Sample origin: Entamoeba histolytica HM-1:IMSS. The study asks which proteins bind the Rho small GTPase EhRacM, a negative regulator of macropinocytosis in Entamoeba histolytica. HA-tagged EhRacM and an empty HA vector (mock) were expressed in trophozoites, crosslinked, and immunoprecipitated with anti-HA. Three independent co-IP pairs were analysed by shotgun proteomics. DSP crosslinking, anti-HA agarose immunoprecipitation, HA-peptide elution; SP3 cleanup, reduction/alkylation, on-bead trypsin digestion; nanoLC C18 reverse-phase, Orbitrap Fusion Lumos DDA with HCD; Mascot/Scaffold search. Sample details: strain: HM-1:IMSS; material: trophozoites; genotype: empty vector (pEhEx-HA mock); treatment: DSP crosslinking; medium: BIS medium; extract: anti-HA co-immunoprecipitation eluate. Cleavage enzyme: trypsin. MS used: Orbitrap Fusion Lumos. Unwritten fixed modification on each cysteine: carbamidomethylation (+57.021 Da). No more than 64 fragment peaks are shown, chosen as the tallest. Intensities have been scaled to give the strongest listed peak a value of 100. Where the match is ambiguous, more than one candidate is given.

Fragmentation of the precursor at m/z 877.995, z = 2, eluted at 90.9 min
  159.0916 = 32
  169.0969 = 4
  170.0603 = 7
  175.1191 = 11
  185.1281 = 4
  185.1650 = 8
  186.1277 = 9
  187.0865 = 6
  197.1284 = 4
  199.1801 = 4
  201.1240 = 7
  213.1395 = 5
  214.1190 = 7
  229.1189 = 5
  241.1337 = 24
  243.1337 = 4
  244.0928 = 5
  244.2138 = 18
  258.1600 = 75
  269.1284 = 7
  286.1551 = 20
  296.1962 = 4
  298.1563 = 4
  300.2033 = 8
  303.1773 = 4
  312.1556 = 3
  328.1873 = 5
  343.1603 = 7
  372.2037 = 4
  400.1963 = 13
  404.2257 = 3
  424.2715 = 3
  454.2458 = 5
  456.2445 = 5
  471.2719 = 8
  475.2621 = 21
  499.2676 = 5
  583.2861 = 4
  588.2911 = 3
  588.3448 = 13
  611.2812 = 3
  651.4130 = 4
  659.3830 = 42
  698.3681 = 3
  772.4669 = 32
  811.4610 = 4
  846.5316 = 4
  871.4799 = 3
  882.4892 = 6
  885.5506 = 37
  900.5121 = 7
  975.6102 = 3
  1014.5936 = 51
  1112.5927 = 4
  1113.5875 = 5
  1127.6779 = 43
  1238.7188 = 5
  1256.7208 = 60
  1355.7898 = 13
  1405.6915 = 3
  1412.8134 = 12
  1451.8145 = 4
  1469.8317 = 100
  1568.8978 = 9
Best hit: WVGGVELELLAIATGAR (very strong, 99%)
Modified residues: none | Molecular formula: C80H131N21O23 | Theoretical neutral mass: 1753.9727 Da | Explained intensity: 77% | Backbone bonds with an ion: 15 of 16 | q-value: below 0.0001 | Order not fixed by the main ion series: G15-A16
Marked peaks: 159.0916 [W immonium], 175.1191 [y1], 185.1281 [internal-LA], 201.1240 [internal-VE-CO], 214.1190 [internal-VGG], 229.1189 [internal-VE], 243.1337 [internal-EL], 258.1600 [a2], 286.1551 [b2], 303.1773 [y3], 343.1603 [internal-GGVE], 372.2037 [a4], 400.1963 [b4], 404.2257 [y4], 471.2719 [a5], 475.2621 [y5], 499.2676 [b5], 588.3448 [y6], 659.3830 [y7], 772.4669 [y8], 885.5506 [y9], 1014.5936 [y10], 1127.6779 [y11], 1238.7188 [y12-H2O], 1256.7208 [y12], 1355.7898 [y13], 1412.8134 [y14], 1451.8145 [y15-H2O], 1469.8317 [y15], 1568.8978 [y16]